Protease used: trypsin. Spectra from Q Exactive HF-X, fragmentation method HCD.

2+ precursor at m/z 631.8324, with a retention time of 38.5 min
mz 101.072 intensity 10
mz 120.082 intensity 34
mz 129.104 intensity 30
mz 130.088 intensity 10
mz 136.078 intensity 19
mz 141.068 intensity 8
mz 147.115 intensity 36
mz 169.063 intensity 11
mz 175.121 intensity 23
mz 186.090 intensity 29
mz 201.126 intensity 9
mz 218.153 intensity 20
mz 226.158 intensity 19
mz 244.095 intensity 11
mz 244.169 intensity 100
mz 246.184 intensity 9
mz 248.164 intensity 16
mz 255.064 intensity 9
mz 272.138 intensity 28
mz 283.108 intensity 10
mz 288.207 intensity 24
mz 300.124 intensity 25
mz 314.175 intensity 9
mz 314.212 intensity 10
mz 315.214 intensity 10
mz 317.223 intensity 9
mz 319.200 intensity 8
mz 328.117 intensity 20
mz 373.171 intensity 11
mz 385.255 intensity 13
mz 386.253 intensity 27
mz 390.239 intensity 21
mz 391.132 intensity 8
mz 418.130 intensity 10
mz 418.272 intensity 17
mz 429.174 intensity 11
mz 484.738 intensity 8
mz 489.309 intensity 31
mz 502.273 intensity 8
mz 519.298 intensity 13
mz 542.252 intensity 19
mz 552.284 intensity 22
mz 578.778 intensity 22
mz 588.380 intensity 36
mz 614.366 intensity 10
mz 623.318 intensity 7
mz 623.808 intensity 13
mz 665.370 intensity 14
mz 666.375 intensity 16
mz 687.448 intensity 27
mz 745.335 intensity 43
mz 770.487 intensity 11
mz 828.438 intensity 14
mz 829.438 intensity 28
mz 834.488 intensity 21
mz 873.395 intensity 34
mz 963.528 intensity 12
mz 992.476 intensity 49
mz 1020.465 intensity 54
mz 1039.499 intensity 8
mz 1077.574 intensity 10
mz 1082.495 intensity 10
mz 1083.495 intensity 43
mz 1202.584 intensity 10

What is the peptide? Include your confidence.
  ANNEM[+15.9949]VVASLAK (confident, 99%)

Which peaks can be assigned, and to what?
129.104 → y1-H2O+
130.088 → y1-NH3+
147.115 → y1+
169.063 → b2-NH3+
186.090 → b2+
201.126 → y2-NH3+
218.153 → y2+
272.138 → a3+
283.108 → b3-NH3+
314.212 → y3-NH3+
391.132 → internal NEM[+15.9949]
418.272 → y4+
429.174 → b4+
489.309 → y5+
588.380 → y6+
623.318 → precursor-NH3++
687.448 → y7+
770.487 → y8-CH4SO+
834.488 → y8+
963.528 → y9+
1077.574 → y10+
Looks chimeric with: RDPNFDQFPK (2+), giving y2+ 244.169, y4+ 519.298, b6+ 745.335, b7+ 873.395, b8+ 1020.465